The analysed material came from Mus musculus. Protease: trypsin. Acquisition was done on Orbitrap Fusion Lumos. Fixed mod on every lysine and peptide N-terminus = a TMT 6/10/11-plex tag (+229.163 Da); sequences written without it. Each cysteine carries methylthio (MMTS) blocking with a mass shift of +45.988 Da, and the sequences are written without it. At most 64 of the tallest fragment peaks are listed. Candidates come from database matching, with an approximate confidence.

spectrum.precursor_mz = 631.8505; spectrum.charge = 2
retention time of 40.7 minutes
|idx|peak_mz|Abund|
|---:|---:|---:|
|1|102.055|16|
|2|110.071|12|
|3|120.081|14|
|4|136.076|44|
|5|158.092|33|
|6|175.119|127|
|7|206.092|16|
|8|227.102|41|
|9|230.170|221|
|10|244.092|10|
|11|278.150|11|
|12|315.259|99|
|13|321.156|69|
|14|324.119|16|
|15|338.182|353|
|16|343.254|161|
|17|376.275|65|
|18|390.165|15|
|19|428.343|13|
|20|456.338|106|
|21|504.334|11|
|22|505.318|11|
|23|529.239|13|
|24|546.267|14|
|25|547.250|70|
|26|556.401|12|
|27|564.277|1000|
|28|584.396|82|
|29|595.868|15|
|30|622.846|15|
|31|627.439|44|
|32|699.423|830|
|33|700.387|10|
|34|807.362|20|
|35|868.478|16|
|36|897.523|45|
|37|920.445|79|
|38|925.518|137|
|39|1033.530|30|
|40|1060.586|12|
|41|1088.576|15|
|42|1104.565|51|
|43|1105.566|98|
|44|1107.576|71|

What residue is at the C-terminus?
Arginine, symbol R.

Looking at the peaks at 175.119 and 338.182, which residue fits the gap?
The distance between the peaks is 163.063, which fits the residue mass of tyrosine (Y), 163.063.

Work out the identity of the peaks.
175.119 is y1 +R | 338.182 is y2 +Y | 564.277 is y4 +PE | 807.362 is y6 +QD | 920.445 is y7 +I | 343.254 is b1 +I | 456.338 is b2 +I | 584.396 is b3 +Q | 699.423 is b4 +D | 925.518 is b6 +PE | 1088.576 is b7 +Y | 158.092 is y1-NH3 | 321.156 is y2-NH3 | 546.267 is y4-H2O | 547.250 is y4-NH3 | 315.259 is a1 | 428.343 is a2 | 556.401 is a3 | 897.523 is a6 | 1060.586 is a7 | 622.846 is parent-H2O 2+ | 227.102 is internal PE | 244.092 is internal QD | 390.165 is internal PEY | 102.055 is imm(E) | 136.076 is imm(Y) | 230.170 is cleaved tag

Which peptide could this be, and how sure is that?
  IIQDPEYR	99%

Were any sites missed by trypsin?
Count: 0.

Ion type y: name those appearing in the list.
y1, y2, y4, y6 and y7.